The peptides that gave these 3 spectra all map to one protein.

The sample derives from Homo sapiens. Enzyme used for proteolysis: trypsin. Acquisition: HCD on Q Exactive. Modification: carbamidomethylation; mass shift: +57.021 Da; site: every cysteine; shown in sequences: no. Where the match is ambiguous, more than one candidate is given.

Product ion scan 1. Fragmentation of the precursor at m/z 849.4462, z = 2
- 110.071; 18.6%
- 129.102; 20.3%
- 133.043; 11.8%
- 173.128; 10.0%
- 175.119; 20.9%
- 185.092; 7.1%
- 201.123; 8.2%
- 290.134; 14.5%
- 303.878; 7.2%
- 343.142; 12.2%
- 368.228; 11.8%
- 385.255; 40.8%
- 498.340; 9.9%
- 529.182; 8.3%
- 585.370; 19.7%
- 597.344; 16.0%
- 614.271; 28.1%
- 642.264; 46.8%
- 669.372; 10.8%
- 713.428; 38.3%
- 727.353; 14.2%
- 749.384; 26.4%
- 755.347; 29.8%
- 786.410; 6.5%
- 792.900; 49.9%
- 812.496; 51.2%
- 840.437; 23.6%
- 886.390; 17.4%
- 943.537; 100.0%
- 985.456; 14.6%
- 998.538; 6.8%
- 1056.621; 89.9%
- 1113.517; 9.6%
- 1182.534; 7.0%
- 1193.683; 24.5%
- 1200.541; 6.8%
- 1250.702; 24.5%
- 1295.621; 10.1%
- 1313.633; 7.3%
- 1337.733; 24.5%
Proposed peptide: ISCSGHLMVQSLPIR (confidence 0.99)
Labelled peaks: Imm-H = 110.071, Imm-C(cam) = 133.043, a2 = 173.128, y1 = 175.119, b2 = 201.123, b3-H2O = 343.142, y3-NH3 = 368.228, y3 = 385.255, y4 = 498.340, y5 = 585.370, y10++ = 597.344, a6 = 614.271, b6 = 642.264, y12++ = 669.372, y6 = 713.428, a7 = 727.353, y13++ = 749.384, b7 = 755.347, y14++ = 792.900, y7 = 812.496, p-H2O++ = 840.437, b8 = 886.390, y8 = 943.537, b9 = 985.456, y9 = 1056.621, b10 = 1113.517, b11-H2O = 1182.534, y10 = 1193.683, b11 = 1200.541, y11 = 1250.702, b12-H2O = 1295.621, b12 = 1313.633, y12 = 1337.733

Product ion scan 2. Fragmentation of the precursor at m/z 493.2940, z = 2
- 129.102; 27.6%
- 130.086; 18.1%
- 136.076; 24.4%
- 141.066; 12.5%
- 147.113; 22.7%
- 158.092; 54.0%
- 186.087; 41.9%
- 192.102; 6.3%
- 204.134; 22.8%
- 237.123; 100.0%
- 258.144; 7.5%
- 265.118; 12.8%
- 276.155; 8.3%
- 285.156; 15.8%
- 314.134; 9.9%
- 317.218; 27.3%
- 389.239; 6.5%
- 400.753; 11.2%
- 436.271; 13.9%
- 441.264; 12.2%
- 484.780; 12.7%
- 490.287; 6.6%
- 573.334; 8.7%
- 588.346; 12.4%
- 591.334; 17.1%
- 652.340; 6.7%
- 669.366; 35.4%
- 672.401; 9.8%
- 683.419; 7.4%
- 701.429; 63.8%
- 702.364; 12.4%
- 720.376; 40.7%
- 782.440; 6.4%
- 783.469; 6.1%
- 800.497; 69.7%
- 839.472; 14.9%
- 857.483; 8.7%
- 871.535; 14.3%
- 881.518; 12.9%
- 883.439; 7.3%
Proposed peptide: NAVIRDLGK (confidence 0.99)
Labelled peaks: y1-H2O = 129.102, y1-NH3 = 130.086, y1 = 147.113, a2 = 158.092, b2 = 186.087, y2 = 204.134, b3 = 285.156, y3 = 317.218, y7++ = 400.753, y8++ = 436.271, p-NH3++ = 484.780, y5 = 588.346, b6-NH3 = 652.340, b6 = 669.366, y6-H2O = 683.419, y6 = 701.429, y7-NH3 = 783.469, y7 = 800.497, b8 = 839.472, y8 = 871.535
Probable second peptide in the scan: TYETTLEK (2+), giving b2 = 265.118, y2 = 276.155, y3 = 389.239, y4 = 490.287, y5 = 591.334, y6 = 720.376, y7 = 883.439

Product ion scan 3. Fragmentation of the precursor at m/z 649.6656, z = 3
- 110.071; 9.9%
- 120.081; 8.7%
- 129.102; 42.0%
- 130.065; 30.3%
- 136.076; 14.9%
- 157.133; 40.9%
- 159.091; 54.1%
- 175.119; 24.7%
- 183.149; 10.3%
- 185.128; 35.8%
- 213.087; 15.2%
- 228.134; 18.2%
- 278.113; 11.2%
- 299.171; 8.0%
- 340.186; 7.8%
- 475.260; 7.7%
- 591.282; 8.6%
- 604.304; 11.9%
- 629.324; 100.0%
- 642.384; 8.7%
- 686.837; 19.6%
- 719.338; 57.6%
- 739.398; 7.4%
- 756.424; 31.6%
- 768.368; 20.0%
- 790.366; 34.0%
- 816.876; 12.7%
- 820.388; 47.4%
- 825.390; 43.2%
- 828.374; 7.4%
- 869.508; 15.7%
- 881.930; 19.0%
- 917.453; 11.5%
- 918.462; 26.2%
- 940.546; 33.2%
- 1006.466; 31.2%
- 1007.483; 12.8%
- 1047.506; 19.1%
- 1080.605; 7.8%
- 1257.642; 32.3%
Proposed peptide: LAINYDPLEKADETQAR (confidence 0.99)
Labelled peaks: Imm-Y = 136.076, a2 = 157.133, y1 = 175.119, b2 = 185.128, int(DP) = 213.087, int(IN) = 228.134, int(NY) = 278.113, int(AIN) = 299.171, int(PLE) = 340.186, y4 = 475.260, y5 = 604.304, y11++ = 629.324, y12++ = 686.837, y13++ = 768.368, y7 = 790.366, y14-NH3++ = 816.876, y14++ = 825.390, y15++ = 881.930, y16++ = 917.453, y8 = 918.462, y9 = 1047.506, y11 = 1257.642

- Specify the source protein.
  Myopalladin (MYPN, Q86TC9).

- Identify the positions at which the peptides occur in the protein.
  LAINYDPLEKADETQAR (81-97), NAVIRDLGK (881-889), ISCSGHLMVQSLPIR (1028-1042).

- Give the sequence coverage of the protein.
  Covered: 41 of 1320 residues = 3%.